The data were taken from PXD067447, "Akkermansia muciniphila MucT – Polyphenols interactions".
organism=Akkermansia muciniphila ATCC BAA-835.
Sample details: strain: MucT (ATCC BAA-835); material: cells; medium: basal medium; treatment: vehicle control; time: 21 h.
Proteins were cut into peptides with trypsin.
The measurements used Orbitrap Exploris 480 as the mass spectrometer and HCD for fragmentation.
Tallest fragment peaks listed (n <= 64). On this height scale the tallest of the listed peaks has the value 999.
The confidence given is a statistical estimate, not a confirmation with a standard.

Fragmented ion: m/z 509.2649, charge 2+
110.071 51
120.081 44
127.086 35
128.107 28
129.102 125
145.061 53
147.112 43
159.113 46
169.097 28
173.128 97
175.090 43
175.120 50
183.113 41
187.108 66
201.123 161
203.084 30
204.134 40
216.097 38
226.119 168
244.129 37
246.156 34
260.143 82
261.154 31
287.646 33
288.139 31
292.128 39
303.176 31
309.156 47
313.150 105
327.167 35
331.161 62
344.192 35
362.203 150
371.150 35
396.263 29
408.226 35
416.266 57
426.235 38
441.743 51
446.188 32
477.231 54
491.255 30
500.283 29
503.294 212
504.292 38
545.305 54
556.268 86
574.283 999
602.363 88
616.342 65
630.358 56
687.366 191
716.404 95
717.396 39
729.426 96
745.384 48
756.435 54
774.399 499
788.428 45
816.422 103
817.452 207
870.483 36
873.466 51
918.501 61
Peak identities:
147.112,y1 +K
204.134,y2 +G
362.203,y4 +GT
477.231,y5 +N[+0.9840]
574.283,y6 +P
287.646,y6++
687.366,y7 +L
774.399,y8 +S
873.466,y9 +V
145.061,b2 +GS
244.129,b3 +V
331.161,b4 +S
129.102,y1-H2O
187.108,y2-NH3
344.192,y4-H2O
556.268,y6-H2O
226.119,b3-H2O
313.150,b4-H2O
426.235,b5-H2O
173.128,SL-CO internal
183.113,SL-H2O internal
201.123,SL internal
216.097,GTG internal
Proposed peptide: GSVSLPN[+0.9840]GTGK, 99%
Chemical formula: C42H72N12O17; Calculated monoisotopic mass: 1016.5138 Da; Precursor error: +1.4 ppm; Explained intensity: 58%; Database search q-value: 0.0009; Source protein: Large ribosomal subunit protein uL1 (rplA, B2UQY5); Taxon: Akkermansia muciniphila